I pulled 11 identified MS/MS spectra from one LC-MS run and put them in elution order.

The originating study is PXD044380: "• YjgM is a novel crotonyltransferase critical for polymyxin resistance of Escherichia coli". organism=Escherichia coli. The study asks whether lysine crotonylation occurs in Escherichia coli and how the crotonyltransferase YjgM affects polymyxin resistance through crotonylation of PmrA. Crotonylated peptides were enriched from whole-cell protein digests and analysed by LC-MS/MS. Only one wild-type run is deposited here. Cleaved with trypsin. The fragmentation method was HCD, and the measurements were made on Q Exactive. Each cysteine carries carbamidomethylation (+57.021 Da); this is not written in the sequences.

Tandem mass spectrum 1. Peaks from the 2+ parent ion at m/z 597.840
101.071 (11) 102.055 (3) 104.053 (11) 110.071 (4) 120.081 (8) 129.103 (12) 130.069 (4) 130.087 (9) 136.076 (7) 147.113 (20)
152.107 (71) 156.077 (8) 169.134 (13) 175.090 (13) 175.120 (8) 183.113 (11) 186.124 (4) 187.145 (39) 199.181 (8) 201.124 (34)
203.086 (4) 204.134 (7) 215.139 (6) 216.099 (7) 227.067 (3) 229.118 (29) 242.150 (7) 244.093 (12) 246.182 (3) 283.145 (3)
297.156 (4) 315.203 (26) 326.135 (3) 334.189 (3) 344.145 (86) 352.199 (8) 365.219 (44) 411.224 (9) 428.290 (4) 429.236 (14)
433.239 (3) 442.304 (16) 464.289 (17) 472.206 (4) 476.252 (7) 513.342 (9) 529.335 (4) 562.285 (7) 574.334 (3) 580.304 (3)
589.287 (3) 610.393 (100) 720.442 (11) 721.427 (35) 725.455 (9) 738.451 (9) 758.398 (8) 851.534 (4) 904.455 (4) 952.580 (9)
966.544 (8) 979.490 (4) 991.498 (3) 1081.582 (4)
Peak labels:
147.11  y1
246.18  y2
442.30  y3
513.34  y4
610.39  y5
738.45  y6
851.53  y7
1081.58  y9
229.12  b2
344.15  b3
129.10  y1-H2O
130.09  y1-NH3
721.43  y6-NH3
326.14  b3-H2O
201.12  a2
242.15  IQ internal
297.16  QPA internal
365.22  PAK[+68.0262] internal
464.29  PAK[+68.0262]V internal
472.21  DDIQ internal
101.07  Q immonium
Likeliest peptide: LDDIQPAK[+68.0262]VK
Posterior probability: 0.99
Elemental formula: C54H91N13O17 | Precursor neutral mass: 1193.665 Da | Order taken from the database: none

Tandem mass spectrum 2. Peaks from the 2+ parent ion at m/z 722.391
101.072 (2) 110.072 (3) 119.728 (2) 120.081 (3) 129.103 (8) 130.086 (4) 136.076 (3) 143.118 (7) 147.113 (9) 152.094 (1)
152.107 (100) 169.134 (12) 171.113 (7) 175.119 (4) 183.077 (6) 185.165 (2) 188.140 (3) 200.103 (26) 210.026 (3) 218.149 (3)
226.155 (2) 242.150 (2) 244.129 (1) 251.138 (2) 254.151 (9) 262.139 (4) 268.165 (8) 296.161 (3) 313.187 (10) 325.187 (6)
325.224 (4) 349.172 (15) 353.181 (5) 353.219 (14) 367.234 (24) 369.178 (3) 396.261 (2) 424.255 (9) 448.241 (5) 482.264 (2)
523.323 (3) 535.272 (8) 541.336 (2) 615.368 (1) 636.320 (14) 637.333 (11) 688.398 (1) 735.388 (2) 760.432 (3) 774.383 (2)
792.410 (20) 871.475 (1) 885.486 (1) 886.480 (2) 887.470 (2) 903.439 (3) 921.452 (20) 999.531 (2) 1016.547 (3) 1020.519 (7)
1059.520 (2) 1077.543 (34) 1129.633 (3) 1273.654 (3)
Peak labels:
147.11  y1
262.14  y2
349.17  y3
448.24  y4
535.27  y5
636.32  y6
735.39  y7
792.41  y8
921.45  y9
1020.52  y10
1077.54  y11
1273.65  y12
637.33  y12++
171.11  b2
367.23  b3
424.26  b4
523.32  b5
129.10  y1-H2O
130.09  y1-NH3
244.13  y2-H2O
903.44  y9-H2O
143.12  a2
396.26  a4
226.16  K[+68.0262]G-CO internal
254.15  K[+68.0262]G internal
268.17  AK[+68.0262] internal
325.19  AK[+68.0262]G internal
353.22  K[+68.0262]GV internal
482.26  K[+68.0262]GVE internal
Likeliest peptide: VAK[+68.0262]GVEGVTSVSDK
Posterior probability: 0.99
Elemental formula: C62H106N16O23 | Precursor neutral mass: 1442.767 Da | Order taken from the database: V1-A2

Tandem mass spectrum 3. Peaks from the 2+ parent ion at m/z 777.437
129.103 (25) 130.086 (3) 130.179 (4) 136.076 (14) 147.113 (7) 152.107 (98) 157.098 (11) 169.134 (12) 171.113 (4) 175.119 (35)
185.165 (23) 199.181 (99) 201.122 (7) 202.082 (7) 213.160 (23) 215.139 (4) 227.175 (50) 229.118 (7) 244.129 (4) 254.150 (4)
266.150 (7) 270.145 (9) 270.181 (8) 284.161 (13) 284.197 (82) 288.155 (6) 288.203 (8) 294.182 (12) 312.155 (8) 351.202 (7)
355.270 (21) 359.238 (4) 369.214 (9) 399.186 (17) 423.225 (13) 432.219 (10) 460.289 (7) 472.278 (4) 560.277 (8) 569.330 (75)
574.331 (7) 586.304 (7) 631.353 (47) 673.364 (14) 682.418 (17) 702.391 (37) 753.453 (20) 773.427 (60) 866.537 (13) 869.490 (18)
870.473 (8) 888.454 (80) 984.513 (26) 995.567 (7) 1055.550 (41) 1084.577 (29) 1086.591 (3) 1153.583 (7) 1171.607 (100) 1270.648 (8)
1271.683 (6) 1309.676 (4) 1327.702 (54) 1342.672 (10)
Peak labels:
175.12  y1
288.20  y2
359.24  y3
460.29  y4
574.33  y5
631.35  y6
702.39  y7
773.43  y8
888.45  y9
1084.58  y10
1171.61  y11
586.30  y11++
1327.70  y13
227.18  b2
284.20  b3
1309.68  y13-H2O
199.18  a2
129.10  GV-CO internal
157.10  GV internal
171.11  IG internal
244.13  GVS internal
266.15  SK[+68.0262]-H2O internal
270.18  IGV internal
284.16  SK[+68.0262] internal
312.16  K[+68.0262]D internal
399.19  SK[+68.0262]D internal
Likeliest peptide: IIGVSK[+68.0262]DAAGNTALR
Posterior probability: 0.99
Elemental formula: C67H116N20O22 | Precursor neutral mass: 1552.859 Da | Order taken from the database: none

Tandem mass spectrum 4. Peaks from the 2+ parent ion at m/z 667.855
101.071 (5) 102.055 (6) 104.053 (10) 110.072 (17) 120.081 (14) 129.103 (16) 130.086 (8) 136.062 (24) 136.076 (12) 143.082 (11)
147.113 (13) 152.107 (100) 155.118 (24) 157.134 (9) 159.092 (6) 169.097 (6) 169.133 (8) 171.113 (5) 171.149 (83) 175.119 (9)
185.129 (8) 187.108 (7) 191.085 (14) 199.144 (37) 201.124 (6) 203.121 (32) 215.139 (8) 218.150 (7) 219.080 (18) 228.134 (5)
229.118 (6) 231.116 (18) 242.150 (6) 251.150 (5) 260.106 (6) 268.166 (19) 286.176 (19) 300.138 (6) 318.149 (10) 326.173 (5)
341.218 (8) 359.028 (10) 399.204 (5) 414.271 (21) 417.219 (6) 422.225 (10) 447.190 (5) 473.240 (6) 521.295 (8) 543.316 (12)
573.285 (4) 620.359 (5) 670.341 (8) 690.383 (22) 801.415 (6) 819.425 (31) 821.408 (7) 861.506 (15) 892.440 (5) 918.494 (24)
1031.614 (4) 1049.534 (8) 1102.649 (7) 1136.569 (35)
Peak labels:
147.11  y1
218.15  y2
414.27  y3
543.32  y4
690.38  y5
819.43  y6
918.49  y7
1049.53  y8
1136.57  y9
199.14  b2
286.18  b3
417.22  b4
129.10  y1-H2O
130.09  y1-NH3
201.12  y2-NH3
801.42  y6-H2O
268.17  b3-H2O
399.20  b4-H2O
171.15  a2
169.10  VS-H2O internal
187.11  VS internal
191.09  SM-CO internal
219.08  SM internal
229.12  VE internal
300.14  VSM-H2O internal
318.15  VSM internal
326.17  EK[+68.0262] internal
447.19  SMVE internal
473.24  FEK[+68.0262] internal
102.06  E immonium
104.05  M immonium
120.08  F immonium
Likeliest peptide: VVSMVEFEK[+68.0262]AK
Posterior probability: 0.99
Elemental formula: C61H99N13O18S | Precursor neutral mass: 1333.695 Da | Order taken from the database: none
Likely co-fragmented peptide: VMAGLGIAVVSTSK, 2+, precursor 666.88. Ions: b2 231.12, y4 422.23, y5 521.30, y6 620.36, y9 861.51, y11 1031.61, y12 1102.65

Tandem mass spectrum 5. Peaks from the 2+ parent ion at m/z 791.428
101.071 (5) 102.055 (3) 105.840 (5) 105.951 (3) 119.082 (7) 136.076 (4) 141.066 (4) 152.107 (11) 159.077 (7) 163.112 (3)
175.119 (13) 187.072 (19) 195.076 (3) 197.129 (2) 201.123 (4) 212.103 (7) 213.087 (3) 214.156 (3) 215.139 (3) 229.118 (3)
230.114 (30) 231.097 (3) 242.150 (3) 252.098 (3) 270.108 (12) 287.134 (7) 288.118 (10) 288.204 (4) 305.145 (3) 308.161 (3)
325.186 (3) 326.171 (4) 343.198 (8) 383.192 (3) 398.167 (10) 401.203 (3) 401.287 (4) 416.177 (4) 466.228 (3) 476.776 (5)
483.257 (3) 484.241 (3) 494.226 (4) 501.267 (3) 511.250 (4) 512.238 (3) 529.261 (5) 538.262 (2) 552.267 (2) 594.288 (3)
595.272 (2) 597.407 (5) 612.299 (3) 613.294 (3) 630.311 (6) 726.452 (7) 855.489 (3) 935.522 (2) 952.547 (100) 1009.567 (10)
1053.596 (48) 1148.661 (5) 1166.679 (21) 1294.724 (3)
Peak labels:
175.12  y1
288.20  y2
401.29  y3
597.41  y4
726.45  y5
855.49  y6
952.55  y7
476.78  y7++
1053.60  y8
1166.68  y9
1294.72  y10
187.07  b2
288.12  b3
416.18  b4
529.26  b5
630.31  b6
935.52  y7-NH3
1148.66  y9-H2O
270.11  b3-H2O
398.17  b4-H2O
511.25  b5-H2O
512.24  b5-NH3
612.30  b6-H2O
159.08  a2
501.27  a5
197.13  LT-H2O internal
212.10  TQ-H2O internal
213.09  ET-H2O internal
214.16  QL-CO internal
215.14  LT internal
230.11  TQ internal
231.10  ET internal
242.15  QL internal
308.16  EK[+68.0262]-H2O internal
325.19  TQL-H2O internal
326.17  EK[+68.0262] internal
343.20  TQL internal
552.27  PEEK[+68.0262] internal
101.07  Q immonium
102.06  E immonium
Likeliest peptide: GETQLTPEEK[+68.0262]LLR
Posterior probability: 0.99
Elemental formula: C69H116N18O24 | Precursor neutral mass: 1580.841 Da | Order taken from the database: G1-E2

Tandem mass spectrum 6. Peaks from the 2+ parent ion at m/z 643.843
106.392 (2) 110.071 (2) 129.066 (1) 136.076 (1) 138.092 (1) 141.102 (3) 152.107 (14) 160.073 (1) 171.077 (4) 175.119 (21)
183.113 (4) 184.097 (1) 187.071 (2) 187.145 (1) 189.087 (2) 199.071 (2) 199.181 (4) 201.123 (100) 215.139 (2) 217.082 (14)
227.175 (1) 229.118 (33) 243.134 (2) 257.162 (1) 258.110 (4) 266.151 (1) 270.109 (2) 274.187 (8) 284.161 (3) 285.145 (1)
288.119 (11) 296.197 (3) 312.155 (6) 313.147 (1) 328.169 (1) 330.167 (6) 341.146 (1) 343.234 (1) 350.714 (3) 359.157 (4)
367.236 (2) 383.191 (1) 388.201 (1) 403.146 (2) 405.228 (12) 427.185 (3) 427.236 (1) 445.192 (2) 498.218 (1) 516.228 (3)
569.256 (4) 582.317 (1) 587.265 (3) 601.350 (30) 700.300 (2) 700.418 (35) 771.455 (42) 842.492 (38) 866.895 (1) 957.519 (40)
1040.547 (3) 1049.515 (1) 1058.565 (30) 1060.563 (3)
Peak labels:
175.12  y1
274.19  y2
405.23  y3
601.35  y4
700.42  y5
350.71  y5++
771.46  y6
842.49  y7
957.52  y8
1058.57  y9
229.12  b2
330.17  b3
445.19  b4
516.23  b5
587.27  b6
257.16  y2-NH3
388.20  y3-NH3
1040.55  y9-H2O
312.16  b3-H2O
427.19  b4-H2O
498.22  b5-H2O
569.26  b6-H2O
201.12  a2
187.07  DA internal
187.15  LT-CO internal
189.09  TD-CO internal
199.07  TD-H2O internal
215.14  LT internal
217.08  TD internal
258.11  DAA internal
270.11  TDA-H2O internal
288.12  TDA internal
296.20  VK[+68.0262] internal
328.17  K[+68.0262]M internal
359.16  TDAA internal
367.24  AVK[+68.0262] internal
427.24  VK[+68.0262]M internal
Likeliest peptide: DLTDAAVK[+68.0262]MVR
Posterior probability: 0.99
Elemental formula: C55H95N15O18S | Precursor neutral mass: 1285.671 Da | Order taken from the database: D1-L2

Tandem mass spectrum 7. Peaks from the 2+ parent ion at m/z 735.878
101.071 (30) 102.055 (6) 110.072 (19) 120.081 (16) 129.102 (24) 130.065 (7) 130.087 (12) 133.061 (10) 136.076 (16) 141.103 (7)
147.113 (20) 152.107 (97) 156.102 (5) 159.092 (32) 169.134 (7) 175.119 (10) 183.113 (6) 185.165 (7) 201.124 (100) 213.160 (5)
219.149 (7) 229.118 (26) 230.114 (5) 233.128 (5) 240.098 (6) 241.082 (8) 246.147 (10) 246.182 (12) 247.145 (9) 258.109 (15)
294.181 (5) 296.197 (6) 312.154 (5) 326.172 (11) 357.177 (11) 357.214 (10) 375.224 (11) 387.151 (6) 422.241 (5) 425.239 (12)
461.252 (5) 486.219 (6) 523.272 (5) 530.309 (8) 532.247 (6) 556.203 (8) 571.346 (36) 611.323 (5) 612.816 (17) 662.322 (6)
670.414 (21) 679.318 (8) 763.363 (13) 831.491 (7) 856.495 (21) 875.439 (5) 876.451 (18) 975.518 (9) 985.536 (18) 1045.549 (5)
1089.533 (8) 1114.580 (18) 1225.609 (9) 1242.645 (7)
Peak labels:
147.11  y1
246.18  y2
375.22  y3
571.35  y4
670.41  y5
856.50  y6
985.54  y7
1114.58  y8
1242.65  y9
229.12  b2
357.18  b3
486.22  b4
129.10  y1-H2O
130.09  y1-NH3
357.21  y3-H2O
1225.61  y9-NH3
612.82  y9-H2O++
201.12  a2
230.11  QE-CO internal
240.10  QE-H2O internal
258.11  QE internal
296.20  VK[+68.0262] internal
326.17  K[+68.0262]E internal
387.15  QEE internal
425.24  VK[+68.0262]E internal
611.32  EWVK[+68.0262] internal
101.07  Q immonium
102.06  E immonium
159.09  W immonium
Likeliest peptide: DIQEEWVK[+68.0262]EVK
Posterior probability: 0.99
Elemental formula: C67H103N15O22 | Precursor neutral mass: 1469.741 Da | Order taken from the database: D1-I2

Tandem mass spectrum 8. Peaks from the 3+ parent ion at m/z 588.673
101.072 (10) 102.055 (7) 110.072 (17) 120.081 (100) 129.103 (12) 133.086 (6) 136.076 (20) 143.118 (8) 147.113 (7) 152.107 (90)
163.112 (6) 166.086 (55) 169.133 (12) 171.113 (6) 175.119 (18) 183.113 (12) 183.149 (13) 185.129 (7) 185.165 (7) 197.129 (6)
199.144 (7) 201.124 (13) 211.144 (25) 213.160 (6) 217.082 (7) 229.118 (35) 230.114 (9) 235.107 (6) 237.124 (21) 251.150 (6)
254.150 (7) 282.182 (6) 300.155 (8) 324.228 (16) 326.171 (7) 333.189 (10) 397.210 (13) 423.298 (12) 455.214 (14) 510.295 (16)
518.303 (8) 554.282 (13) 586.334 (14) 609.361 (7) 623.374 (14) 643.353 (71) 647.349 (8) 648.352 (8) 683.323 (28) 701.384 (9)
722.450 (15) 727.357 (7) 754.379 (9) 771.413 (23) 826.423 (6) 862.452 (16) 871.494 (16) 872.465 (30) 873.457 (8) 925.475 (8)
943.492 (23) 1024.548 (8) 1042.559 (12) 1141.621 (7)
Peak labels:
175.12  y1
333.19  y3
586.33  y5
643.35  y6
771.41  y7
872.47  y8
943.49  y9
1042.56  y10
1141.62  y11
229.12  b2
300.16  b3
397.21  b4
510.30  b5
623.37  b6
722.45  b7
754.38  y7-NH3
925.48  y9-H2O
1024.55  y10-H2O
201.12  a2
282.18  APL internal
324.23  PLI internal
423.30  PLIV internal
101.07  Q immonium
Likeliest peptide: LDAPLIVVATQGGK[+68.0262]SAR
Posterior probability: 0.99
Elemental formula: C78H134N22O24 | Precursor neutral mass: 1762.997 Da | Order taken from the database: L1-D2, G13-K14, S15-A16

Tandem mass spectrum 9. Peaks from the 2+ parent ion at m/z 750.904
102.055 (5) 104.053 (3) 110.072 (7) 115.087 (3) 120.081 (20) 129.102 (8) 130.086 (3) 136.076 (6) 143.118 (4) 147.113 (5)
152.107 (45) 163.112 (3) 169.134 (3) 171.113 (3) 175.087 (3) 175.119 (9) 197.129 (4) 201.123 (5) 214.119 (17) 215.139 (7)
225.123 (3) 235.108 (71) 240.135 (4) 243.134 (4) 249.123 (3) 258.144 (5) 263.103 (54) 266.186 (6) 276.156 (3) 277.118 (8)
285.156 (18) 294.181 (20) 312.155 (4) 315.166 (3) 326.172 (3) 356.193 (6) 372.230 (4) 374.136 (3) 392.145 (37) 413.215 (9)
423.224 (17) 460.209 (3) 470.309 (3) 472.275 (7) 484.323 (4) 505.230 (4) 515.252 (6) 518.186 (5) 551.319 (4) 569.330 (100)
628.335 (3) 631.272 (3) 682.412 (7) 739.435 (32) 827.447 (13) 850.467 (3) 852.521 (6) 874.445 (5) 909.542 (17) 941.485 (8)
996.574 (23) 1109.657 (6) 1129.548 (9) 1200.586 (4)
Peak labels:
147.11  y1
276.16  y2
472.28  y3
569.33  y4
682.41  y5
739.44  y6
852.52  y7
909.54  y8
996.57  y9
1109.66  y10
263.10  b2
392.15  b3
505.23  b4
129.10  y1-H2O
130.09  y1-NH3
258.14  y2-H2O
551.32  y4-H2O
374.14  b3-H2O
631.27  b6-H2O
235.11  a2
143.12  GI-CO internal
171.11  GI internal
201.12  LS internal
215.14  EL-CO internal
225.12  EL-H2O internal
243.13  EL internal
249.12  FE-CO internal
266.19  PK[+68.0262]-CO internal
277.12  FE internal
294.18  PK[+68.0262] internal
315.17  SGIG internal
326.17  K[+68.0262]E internal
423.22  PK[+68.0262]E internal
102.06  E immonium
120.08  F immonium
Likeliest peptide: DFELSGIGLPK[+68.0262]EK
Posterior probability: 0.99
Elemental formula: C69H109N15O22 | Precursor neutral mass: 1499.793 Da | Order taken from the database: D1-F2

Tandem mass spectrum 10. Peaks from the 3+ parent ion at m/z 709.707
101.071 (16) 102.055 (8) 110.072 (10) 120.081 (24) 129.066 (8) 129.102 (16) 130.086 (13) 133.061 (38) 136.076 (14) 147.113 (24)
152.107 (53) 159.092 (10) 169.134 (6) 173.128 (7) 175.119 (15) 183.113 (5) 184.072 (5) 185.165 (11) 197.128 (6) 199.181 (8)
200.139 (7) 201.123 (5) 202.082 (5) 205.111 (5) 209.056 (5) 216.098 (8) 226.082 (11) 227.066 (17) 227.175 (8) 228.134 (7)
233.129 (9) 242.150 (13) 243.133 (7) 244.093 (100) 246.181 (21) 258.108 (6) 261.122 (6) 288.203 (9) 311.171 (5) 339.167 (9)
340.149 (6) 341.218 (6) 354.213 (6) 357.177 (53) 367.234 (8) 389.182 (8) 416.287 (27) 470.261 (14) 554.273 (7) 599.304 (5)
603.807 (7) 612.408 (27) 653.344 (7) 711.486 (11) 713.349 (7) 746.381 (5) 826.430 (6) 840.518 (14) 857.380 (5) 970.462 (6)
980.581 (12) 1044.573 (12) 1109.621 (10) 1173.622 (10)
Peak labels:
147.11  y1
246.18  y2
416.29  y4
612.41  y5
840.52  y7
1044.57  y9
1173.62  y10
244.09  b2
357.18  b3
470.26  b4
599.30  b5
713.35  b6
826.43  b7
129.10  y1-H2O
130.09  y1-NH3
980.58  y9-CH4SO
1109.62  y10-CH4SO
226.08  b2-H2O
227.07  b2-NH3
339.17  b3-H2O
340.15  b3-NH3
216.10  a2
199.18  LL-CO internal
200.14  NL-CO internal
227.18  LL internal
228.13  NL internal
242.15  QL internal
243.13  LE internal
258.11  QE internal
367.23  K[+68.0262]GI internal
101.07  Q immonium
102.06  E immonium
Likeliest peptide: DQLLENLQEGM[+15.9949]EVK[+68.0262]GIVK
Posterior probability: 0.99
Elemental formula: C92H155N23O32S | Precursor neutral mass: 2126.099 Da | Order taken from the database: D1-Q2, G10-M11, E12-V13, G15-I16

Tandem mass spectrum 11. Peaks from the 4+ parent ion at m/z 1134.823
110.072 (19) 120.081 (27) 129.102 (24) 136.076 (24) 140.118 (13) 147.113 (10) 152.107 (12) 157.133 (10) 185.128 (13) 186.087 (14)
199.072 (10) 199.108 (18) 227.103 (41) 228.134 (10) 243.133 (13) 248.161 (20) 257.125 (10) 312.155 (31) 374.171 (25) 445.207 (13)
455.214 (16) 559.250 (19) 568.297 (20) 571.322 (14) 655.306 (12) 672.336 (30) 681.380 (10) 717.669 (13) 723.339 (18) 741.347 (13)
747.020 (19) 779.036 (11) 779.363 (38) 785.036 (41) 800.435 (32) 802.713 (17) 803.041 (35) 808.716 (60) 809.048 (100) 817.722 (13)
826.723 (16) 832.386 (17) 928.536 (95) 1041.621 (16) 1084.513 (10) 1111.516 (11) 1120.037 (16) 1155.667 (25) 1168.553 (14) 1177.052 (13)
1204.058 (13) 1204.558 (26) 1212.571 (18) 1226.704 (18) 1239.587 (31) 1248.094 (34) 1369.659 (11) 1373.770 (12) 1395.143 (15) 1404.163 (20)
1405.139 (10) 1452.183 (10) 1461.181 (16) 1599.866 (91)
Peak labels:
147.11  y1
248.16  y2
928.54  y8
1041.62  y9
1155.67  y10
1226.70  y11
1373.77  y12
1599.87  y14
800.44  y14++
1084.51  b17++
723.34  b17+++
1120.04  b18++
747.02  b18+++
1177.05  b19++
785.04  b19+++
1212.57  b20++
808.72  b20+++
1248.09  b21++
832.39  b21+++
129.10  y1-H2O
1111.52  b18-NH3++
1204.06  b20-NH3++
1239.59  b21-NH3++
1404.16  b24-NH3++
157.13  AL-CO internal
185.13  AL internal
186.09  NA internal
199.11  PE-CO internal
227.10  PE internal
228.13  NL internal
243.13  EI internal
257.13  ANA internal
374.17  PEF internal
445.21  PEFA internal
455.21  PVEE internal
559.25  PEFAN internal
568.30  PVEEL internal
672.34  PEFANL internal
681.38  PVEELI internal
110.07  H immonium
120.08  F immonium
136.08  Y immonium
809.05  b20+++ isotope
1204.56  b20-NH3++ isotope
Likeliest peptide: QTMEIHHTK[+68.0262]HHQTYVNNANAALESLPEFANLPVEELITK
Posterior probability: 0.90
Elemental formula: C201H311N55O63S | Precursor neutral mass: 4535.263 Da | Order taken from the database: Q1-N17, L22-L25, P26-E27, P32-I37